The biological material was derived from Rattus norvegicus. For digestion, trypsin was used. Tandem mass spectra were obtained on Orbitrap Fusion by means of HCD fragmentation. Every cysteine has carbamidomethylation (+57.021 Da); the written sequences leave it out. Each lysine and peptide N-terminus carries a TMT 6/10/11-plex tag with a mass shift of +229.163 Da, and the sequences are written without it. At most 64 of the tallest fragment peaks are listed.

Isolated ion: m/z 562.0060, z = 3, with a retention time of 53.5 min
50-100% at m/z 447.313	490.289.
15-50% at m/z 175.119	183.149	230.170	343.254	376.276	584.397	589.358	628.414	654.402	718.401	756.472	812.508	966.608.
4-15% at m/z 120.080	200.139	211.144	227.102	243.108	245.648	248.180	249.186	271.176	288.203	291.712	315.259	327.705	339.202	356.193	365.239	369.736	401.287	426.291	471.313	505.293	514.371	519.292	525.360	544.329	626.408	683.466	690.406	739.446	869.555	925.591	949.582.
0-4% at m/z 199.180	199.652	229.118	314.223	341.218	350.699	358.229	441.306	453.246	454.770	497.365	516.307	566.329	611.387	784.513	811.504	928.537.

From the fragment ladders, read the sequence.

A neutral mass of 1682.996 Da follows from the precursor at m/z 562.0060 with charge 3+.

y series (read from the C-terminus; start 19.018, water plus a proton):
y1 175.119: +156.101 = R
y2 288.203: +113.084 = L/I
y3 401.287: +113.084 = L/I
y4 514.371: +113.084 = L/I
y5 628.414: +114.043 = N
y6 756.472: +128.058 = Q
y7 869.555: +113.083 = L/I
y8 966.608: +97.053 = P
Subtract the last y ion from the whole peptide (MH+): 717.40 = residues not identified by this step

From the N-terminus, the b series, with one proton (1.007) as its origin:
b1 343.254: +342.247 = L/I with the terminal +229.16
b2 490.289: +147.035 = M(+15.99)
b3 589.358: +99.069 = V
b4 718.401: +129.043 = E
b6 928.537: +210.136 = maybe L/I + P; order not shown

The peptide comes out as LM(+15.99)VEPLQNILIR, calculated mass 1682.996 Da. Telling L from I takes more than these masses.

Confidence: near certain
Explained peaks: y1 (175.119) | y2 (288.203) | y3 (401.287) | y4 (514.371) | y5 (628.414) | y6 (756.472) | y7 (869.555) | y8 (966.608) | b1 (343.254) | b2 (490.289) | b3 (589.358) | b4 (718.401) | b6 (928.537) | y2-NH3 (271.176) | y5-NH3 (611.387) | y6-NH3 (739.446) | y8-NH3 (949.582) | b2-CH4SO (426.291) | b3-CH4SO (525.360) | b4-CH4SO (654.402) | a1 (315.259) | a4 (690.406) | int. PL-CO (183.149) | int. PL (211.144) | int. EP (227.102) | int. VE (229.118) | int. QN (243.108) | int. PLQ (339.202) | int. NIL (341.218) | int. LQN (356.193) | int. PLQN (453.246) | int. PLQNI (566.329) | whole tag (230.170)